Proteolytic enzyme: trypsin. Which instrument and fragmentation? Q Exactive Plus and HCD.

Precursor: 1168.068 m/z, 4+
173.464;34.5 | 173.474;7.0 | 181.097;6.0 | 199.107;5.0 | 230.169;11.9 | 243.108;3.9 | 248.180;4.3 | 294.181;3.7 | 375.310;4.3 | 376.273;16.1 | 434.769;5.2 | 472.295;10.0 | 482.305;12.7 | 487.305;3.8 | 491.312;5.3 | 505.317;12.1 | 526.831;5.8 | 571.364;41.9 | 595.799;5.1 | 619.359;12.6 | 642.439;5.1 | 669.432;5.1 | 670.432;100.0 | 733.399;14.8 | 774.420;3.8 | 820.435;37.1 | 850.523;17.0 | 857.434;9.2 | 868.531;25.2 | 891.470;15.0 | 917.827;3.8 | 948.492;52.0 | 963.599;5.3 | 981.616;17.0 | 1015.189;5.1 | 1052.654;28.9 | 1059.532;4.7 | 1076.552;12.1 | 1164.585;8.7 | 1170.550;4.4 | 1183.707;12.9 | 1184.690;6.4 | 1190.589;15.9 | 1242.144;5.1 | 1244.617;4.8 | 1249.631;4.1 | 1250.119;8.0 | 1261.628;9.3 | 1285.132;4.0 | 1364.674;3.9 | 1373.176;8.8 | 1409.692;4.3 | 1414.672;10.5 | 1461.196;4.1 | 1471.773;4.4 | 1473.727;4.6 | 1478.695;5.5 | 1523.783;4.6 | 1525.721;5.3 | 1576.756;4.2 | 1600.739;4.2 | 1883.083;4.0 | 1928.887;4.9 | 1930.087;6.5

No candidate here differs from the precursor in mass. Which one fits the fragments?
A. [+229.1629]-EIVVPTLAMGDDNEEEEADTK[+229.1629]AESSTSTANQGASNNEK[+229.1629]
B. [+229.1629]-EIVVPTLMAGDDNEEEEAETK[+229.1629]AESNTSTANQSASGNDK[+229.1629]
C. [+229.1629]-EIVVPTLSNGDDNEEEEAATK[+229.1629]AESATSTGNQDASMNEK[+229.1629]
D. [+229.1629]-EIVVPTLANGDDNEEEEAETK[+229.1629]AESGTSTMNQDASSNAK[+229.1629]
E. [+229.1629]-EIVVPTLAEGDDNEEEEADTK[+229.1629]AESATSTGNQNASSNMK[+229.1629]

The answer is A. Compare the matched b and y ions: 20 for A, 12 for B, 12 for C, 7 for D and 7 for E.

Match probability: 99%
Fragment matches: 376.273 y1 | 505.317 y2 | 619.359 y3 | 733.399 y4 | 820.435 y5 | 891.470 y6 | 948.492 y7 | 1076.552 y8 | 1190.589 y9 | 595.799 y9 2+ | 1261.628 y10 | 1285.132 y21 2+ | 1478.695 y24 2+ | 472.295 b2 | 571.364 b3 | 670.432 b4 | 868.531 b6 | 981.616 b7 | 1052.654 b8 | 1373.176 b21 2+ | 487.305 y2-H2O | 1059.532 y8-NH3 | 850.523 b6-H2O | 963.599 b7-H2O | 1364.674 b21-NH3 2+ | 642.439 a4 | 181.097 internal PT-H2O | 199.107 internal PT | 243.108 internal NQ | 230.169 intact tag